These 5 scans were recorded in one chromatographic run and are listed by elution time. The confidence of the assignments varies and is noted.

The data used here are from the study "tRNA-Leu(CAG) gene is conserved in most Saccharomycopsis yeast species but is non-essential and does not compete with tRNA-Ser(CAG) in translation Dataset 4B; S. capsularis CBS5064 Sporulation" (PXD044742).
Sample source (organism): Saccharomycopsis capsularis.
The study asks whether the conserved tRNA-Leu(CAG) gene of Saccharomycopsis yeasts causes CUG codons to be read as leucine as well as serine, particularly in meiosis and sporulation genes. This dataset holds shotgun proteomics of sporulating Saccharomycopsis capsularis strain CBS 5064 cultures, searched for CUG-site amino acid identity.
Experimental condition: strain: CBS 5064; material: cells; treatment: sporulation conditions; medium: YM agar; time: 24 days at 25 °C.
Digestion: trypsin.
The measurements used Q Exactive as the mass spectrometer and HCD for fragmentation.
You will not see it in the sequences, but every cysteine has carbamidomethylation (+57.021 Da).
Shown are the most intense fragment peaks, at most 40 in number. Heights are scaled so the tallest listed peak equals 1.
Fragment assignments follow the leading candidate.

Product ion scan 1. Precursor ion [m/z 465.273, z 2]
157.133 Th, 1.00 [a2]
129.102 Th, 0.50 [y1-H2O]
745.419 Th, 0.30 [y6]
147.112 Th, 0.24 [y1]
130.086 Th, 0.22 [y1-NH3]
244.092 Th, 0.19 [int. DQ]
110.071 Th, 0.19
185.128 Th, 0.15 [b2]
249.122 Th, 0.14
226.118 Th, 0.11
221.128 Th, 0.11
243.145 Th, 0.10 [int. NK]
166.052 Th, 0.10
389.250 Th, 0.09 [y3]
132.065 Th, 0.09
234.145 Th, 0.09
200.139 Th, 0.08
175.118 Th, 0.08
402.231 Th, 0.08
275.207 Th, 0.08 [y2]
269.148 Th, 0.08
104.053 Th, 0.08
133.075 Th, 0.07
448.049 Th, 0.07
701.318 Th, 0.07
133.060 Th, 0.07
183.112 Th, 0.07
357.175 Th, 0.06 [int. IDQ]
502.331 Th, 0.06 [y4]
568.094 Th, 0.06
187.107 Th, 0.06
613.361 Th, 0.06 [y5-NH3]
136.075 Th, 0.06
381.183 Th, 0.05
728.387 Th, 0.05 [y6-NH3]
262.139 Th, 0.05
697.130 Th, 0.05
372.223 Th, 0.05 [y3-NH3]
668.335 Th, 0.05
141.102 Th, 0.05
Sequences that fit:
1. AIDQINKK | 90%

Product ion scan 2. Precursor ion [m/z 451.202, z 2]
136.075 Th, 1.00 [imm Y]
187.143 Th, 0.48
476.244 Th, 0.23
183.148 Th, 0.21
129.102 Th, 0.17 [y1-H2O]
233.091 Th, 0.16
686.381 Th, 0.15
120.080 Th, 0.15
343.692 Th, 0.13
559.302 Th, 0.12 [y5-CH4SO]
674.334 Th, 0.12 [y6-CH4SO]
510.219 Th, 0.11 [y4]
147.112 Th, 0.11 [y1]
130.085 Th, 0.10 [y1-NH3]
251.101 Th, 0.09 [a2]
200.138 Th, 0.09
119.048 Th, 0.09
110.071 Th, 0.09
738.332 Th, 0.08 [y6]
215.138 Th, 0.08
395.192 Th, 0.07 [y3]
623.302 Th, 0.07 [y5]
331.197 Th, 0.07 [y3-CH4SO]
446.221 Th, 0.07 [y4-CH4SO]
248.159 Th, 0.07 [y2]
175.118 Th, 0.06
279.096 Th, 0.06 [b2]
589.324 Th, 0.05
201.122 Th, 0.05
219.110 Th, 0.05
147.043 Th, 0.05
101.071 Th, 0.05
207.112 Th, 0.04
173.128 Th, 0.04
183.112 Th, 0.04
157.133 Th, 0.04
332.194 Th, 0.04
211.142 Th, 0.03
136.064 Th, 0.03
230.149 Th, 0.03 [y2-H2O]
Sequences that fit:
1. YDIDM(ox)TK | 98%

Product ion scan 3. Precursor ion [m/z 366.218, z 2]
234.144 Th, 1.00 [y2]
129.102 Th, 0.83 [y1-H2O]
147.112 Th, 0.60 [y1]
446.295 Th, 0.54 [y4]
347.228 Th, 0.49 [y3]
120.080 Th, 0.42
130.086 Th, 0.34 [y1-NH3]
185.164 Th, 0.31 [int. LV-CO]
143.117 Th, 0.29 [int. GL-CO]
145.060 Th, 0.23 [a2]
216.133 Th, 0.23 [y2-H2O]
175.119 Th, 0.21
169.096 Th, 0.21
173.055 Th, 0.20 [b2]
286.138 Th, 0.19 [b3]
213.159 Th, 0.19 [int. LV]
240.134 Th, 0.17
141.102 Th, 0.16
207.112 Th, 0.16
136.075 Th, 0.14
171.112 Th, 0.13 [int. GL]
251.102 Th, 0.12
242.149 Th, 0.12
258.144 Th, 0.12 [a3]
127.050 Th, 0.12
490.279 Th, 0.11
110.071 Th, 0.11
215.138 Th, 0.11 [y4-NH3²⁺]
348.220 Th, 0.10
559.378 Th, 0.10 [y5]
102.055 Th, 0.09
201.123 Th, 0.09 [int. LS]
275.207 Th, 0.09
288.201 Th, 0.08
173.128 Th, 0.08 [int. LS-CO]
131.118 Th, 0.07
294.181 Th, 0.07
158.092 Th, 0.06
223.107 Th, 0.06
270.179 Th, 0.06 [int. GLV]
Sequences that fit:
1. DGLVLSK | 80%

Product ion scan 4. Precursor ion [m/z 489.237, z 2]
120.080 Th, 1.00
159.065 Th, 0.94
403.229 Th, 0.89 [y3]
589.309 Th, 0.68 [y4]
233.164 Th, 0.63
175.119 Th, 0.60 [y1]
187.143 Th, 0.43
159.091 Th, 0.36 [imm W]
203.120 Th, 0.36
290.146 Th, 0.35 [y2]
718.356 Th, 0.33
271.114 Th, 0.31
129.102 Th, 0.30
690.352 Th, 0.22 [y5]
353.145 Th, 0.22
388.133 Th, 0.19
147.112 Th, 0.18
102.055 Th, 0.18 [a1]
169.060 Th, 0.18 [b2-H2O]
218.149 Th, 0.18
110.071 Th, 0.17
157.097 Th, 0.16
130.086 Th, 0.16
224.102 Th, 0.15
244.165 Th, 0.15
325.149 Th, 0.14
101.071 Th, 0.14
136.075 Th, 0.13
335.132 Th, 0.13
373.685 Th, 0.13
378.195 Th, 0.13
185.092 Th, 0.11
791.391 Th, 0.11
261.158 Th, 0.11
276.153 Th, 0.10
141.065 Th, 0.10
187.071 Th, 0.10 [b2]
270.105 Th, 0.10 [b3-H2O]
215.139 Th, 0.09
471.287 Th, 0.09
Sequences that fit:
1. EGTTWLDR | 95%

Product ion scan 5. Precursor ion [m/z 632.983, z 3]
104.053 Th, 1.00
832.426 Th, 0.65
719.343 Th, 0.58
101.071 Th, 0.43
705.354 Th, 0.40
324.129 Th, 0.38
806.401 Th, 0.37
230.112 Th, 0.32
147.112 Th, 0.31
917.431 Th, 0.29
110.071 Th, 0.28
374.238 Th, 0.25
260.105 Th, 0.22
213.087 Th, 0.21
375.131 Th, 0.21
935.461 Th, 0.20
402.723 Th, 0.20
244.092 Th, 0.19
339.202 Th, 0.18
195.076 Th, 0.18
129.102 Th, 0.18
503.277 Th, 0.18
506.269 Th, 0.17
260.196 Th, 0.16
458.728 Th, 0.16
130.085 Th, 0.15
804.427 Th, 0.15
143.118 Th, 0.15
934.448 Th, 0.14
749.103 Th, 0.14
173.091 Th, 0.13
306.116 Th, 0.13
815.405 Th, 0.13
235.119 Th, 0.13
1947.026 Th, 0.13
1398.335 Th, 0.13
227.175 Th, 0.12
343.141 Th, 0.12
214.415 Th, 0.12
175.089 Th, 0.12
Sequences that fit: unassigned